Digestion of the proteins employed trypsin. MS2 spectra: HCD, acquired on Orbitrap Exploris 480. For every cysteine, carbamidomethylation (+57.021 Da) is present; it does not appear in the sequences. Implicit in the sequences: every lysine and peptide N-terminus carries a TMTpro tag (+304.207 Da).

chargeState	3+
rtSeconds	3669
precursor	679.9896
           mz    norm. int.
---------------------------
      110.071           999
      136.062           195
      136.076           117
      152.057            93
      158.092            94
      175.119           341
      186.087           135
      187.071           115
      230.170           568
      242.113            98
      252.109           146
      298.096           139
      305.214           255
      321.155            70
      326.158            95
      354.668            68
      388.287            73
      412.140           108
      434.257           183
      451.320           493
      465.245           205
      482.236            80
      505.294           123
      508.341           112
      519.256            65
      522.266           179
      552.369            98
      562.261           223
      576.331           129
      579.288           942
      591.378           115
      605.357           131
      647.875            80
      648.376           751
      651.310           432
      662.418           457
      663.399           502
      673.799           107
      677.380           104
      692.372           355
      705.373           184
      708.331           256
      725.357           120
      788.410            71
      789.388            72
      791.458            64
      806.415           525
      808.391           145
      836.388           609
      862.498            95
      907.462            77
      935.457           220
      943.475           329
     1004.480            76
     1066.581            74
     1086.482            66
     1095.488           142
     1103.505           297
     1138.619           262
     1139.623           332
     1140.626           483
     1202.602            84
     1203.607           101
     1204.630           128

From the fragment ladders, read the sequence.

The precursor ion at m/z 679.9896 carries charge 3+, so its neutral mass is 2036.947 Da.

y series (read from the C-terminus; start 19.018, water plus a proton):
y1 175.119: +156.101 = R
y(n) 482.236: +307.117 = tentatively C(+57.02) + F, order unknown
y(n) 579.288: +97.052 = P
y(n) 692.372: +113.084 = L/I
y(n) 806.415: +114.043 = N
y(n) 943.475: +137.060 = H
y(n) 1103.505: +160.030 = C(+57.02)
Delta (MH+ - last y): 934.45 = a gap, left open

The b ladder begins at 1.007 (a proton) and is read from the N-terminus:
b1 465.245: +464.238 = C(+57.02) with the terminal +304.21
b2 522.266: +57.021 = G
b3 651.310: +129.044 = E
b4 708.331: +57.021 = G
b5 836.388: +128.057 = Q
b6 935.457: +99.069 = V
b7 1095.488: +160.031 = C(+57.02)

What the steps support is CGEGQVCHNLP<307.117>R; they leave the rest open. L stands for leucine or isoleucine, which have the same mass.

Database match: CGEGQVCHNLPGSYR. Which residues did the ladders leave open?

GSY accounts for the 307.117 gap (calc. 307.117).
Peptide mass: 2036.948 Da (calculated).

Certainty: 0.99
Marked peaks: 175.12 (y1); 482.24 (y4); 579.29 (y5); 692.37 (y6); 806.42 (y7); 943.48 (y8); 1103.51 (y9); 465.25 (b1); 522.27 (b2); 651.31 (b3); 708.33 (b4); 836.39 (b5); 935.46 (b6); 1095.49 (b7); 673.80 (b9 2+); 158.09 (y1-NH3); 321.16 (y2-NH3); 562.26 (y5-NH3); 788.41 (y7-H2O); 789.39 (y7-NH3); 1086.48 (y9-NH3); 808.39 (a5); 907.46 (a6); 186.09 (internal-GQ); 187.07 (internal-GE); 242.11 (internal-PGS); 252.11 (internal-HN); 298.10 (internal-CH); 412.14 (internal-CHN); 110.07 (immonium H); 136.08 (immonium Y); 305.21 (cleaved tag)